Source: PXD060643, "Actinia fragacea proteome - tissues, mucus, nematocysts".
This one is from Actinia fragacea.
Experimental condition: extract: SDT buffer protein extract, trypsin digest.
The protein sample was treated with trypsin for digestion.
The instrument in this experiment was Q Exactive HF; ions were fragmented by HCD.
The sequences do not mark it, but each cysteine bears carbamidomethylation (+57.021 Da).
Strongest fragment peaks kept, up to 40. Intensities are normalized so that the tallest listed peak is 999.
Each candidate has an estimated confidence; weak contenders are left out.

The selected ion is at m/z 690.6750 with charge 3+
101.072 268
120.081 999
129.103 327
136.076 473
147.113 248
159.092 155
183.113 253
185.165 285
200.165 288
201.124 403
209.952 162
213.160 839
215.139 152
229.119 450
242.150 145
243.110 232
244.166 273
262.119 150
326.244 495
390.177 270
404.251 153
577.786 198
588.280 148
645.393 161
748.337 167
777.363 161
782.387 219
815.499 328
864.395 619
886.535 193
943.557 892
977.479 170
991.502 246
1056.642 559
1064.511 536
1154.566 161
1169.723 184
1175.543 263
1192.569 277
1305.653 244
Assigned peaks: 147.113 (y(1)+) | 404.251 (y(3)+) | 777.363 (y(6)+) | 864.395 (y(7)+) | 977.479 (y(8)+) | 1064.511 (y(9)+) | 1192.569 (y(10)+) | 1305.653 (y(11)+) | 229.119 (b(2)+) | 129.103 (y(1)-H2O+) | 1175.543 (y(10)-NH3+) | 588.280 (y(10)-NH3++) | 782.387 (y(13)-NH3++) | 748.337 (b(6)-NH3+) | 201.124 (a(2)+) | 390.177 (FNQ internal) | 101.072 (Q immonium) | 120.081 (F immonium)
Interpretation: LDFNQFIQSLSEEDKEK
Match probability: 0.99
Other contenders: n/a
Molecular formula: C91H140N22O33; Calculated mass: 2068.9953 Da; Protein: Trichohyalin-like isoform X1 (LOC116302387, A0A6P8IMB6); Precursor neutral mass: 2069.003 Da
Probable co-eluting peptide: VLILGAGLSGIIAGK, charge 2, m/z 691.45; its peaks: 213.160 (b(2)+) | 326.244 (b(3)+) | 645.393 (y(7)+) | 815.499 (y(9)+) | 886.535 (y(10)+) | 943.557 (y(11)+) | 1056.642 (y(12)+) | 1169.723 (y(13)+)